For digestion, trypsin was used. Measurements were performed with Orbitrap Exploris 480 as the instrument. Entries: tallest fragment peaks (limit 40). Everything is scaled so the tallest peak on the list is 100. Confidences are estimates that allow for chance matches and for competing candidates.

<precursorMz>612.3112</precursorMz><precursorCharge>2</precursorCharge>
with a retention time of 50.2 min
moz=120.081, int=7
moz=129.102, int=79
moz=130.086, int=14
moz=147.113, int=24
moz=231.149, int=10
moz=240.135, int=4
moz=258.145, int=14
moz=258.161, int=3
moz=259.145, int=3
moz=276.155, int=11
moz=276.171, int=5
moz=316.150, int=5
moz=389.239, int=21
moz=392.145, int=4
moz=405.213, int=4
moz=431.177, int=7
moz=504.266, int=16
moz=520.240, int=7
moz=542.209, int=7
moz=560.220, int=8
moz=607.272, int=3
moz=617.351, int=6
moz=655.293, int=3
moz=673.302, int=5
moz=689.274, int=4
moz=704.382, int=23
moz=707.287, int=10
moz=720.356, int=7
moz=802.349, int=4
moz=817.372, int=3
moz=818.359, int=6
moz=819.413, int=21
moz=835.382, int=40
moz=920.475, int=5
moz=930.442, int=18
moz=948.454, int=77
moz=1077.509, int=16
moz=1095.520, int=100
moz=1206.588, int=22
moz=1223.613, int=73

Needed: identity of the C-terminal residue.
K, lysine.

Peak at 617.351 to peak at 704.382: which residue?
The observed gap, 87.031, agrees with the residue mass of serine (S), 87.032.

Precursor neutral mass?
1222.608 Da, which is the difference m/z − 1.00728 multiplied by 2.

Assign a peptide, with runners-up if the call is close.
1. KFEDSLDLEK (confident, 99%)

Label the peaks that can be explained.
120.081 [imm. F], 129.102 [y1-H2O], 130.086 [y1-NH3], 147.113 [y1], 258.145 [y2-H2O], 258.161 [b2-H2O], 259.145 [b2-NH3], 276.155 [y2], 276.171 [b2], 316.150 [int DSL], 389.239 [y3], 392.145 [int FED], 405.213 [b3], 431.177 [int DSLD], 504.266 [y4], 520.240 [b4], 607.272 [b5], 617.351 [y5], 704.382 [y6], 720.356 [b6], 817.372 [b7-H2O], 818.359 [b7-NH3], 819.413 [y7], 835.382 [b7], 1077.509 [b9], 1095.520 [y9], 1223.613 [parent]

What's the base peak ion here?
m/z 1095.520: y9, the last 9 residues (FEDSLDLEK), charge 1+.

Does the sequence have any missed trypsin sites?
The count is 1, after K1.

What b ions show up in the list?
b2, b3, b4, b5, b6, b7 and b9.

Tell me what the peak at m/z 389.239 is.
The identity of the m/z 389.239 peak is y3: the last 3 residues (LEK), charge 1+.